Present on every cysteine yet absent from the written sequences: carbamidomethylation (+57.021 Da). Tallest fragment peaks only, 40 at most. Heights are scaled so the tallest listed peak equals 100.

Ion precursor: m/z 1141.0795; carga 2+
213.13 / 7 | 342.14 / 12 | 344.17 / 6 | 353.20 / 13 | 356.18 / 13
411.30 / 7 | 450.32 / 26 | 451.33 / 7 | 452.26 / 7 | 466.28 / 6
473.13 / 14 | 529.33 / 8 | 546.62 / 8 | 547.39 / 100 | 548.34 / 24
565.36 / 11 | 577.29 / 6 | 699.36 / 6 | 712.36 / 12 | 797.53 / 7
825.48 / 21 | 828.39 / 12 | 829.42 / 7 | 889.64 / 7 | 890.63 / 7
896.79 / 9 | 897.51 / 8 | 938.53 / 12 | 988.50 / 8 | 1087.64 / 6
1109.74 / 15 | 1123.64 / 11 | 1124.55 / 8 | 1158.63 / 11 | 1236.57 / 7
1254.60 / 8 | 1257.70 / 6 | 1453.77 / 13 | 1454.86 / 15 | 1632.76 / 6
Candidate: MPDEPEEPVVAVSSPAVPPPTK[+8.0142] 0.99
Modified residues: a heavy SILAC label on K22 | Theoretical neutral mass: 2280.1439 Da | Observed mass: 2280.144 Da
Peak assignments:
y5 547.39
y4 450.32
y5 13C 548.34
y15 13C 1454.86
b4 473.13
y15 1453.77
y3 353.20
b7 828.39
b10 1123.64
y12 1158.63
y5-H2O 529.33
a8 897.51
y10 988.50
b10 13C 1124.55
b7 13C 829.42
y8-NH3 797.53
y4 13C 451.33
b3 344.17
y11 1087.64
y13 1257.70

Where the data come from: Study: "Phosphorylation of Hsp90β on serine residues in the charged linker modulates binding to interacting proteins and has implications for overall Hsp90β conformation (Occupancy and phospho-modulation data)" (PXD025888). Sample from Homo sapiens. The data come from Orbitrap Fusion. Fragment masses are of low resolution, good to about 0.5 m/z.